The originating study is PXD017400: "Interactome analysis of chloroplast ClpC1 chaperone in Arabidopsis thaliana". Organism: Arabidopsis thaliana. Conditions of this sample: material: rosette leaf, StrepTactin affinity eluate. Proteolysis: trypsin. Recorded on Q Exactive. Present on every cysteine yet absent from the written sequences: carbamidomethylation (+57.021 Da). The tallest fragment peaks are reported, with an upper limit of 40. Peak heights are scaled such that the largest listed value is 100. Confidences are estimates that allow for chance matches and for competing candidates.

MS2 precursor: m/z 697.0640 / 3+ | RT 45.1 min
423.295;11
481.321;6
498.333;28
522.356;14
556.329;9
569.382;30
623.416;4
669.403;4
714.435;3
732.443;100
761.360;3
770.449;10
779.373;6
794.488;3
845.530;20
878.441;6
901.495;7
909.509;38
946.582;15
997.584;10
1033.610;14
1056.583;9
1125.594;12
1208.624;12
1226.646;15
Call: VPLIVTGNDFSTLYAPLIR [0.99]
Elemental formula: C98H157N23O27
Monoisotopic mass: 2088.1619 Da
Cleavages seen: 11 of 18
Neutral mass: 2088.170 Da
Residues the ladder does not order: V1-I4, G7-N8, P16-R19
Peak annotations:
423.295;11 b4
481.321;6 y4-NH3
498.333;28 y4
522.356;14 b5
556.329;9 unknown
569.382;30 y5
623.416;4 b6
669.403;4 unknown
714.435;3 unknown
732.443;100 y6
761.360;3 unknown
770.449;10 unknown
779.373;6 unknown
794.488;3 b8
845.530;20 y7
878.441;6 unknown
901.495;7 unknown
909.509;38 b9
946.582;15 y8
997.584;10 unknown
1033.610;14 y9
1056.583;9 b10
1125.594;12 b11-H2O
1208.624;12 unknown
1226.646;15 b12-H2O